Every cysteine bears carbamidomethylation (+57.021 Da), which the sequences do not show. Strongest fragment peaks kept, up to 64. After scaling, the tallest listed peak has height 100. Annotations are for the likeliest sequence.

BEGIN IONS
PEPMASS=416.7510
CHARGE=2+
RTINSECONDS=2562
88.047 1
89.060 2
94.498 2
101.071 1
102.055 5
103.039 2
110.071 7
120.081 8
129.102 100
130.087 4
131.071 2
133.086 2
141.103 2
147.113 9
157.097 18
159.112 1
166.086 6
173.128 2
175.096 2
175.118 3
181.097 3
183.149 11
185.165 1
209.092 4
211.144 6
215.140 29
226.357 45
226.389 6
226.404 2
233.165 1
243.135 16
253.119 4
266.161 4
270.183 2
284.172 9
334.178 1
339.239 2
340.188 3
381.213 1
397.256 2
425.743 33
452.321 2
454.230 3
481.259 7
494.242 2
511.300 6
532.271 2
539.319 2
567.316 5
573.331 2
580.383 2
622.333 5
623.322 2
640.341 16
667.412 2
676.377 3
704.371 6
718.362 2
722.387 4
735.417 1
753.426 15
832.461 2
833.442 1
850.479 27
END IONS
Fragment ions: 166.086 = y1 | 253.119 = y2 | 339.239 = b3 | 452.321 = b4 | 580.383 = b5 | 667.412 = b6 | 101.071 = immonium Q | 120.081 = immonium F
Interpretation: KPLLQSF - 40%
Neutral mass: 831.487 Da

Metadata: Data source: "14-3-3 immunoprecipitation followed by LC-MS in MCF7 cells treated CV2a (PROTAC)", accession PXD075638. This one is from Homo sapiens. The sample: strain: MCF7; material: cells; extract: pan-14-3-3 immunoprecipitation. Digestion protease: trypsin. Instrument: Orbitrap Exploris 480, HCD.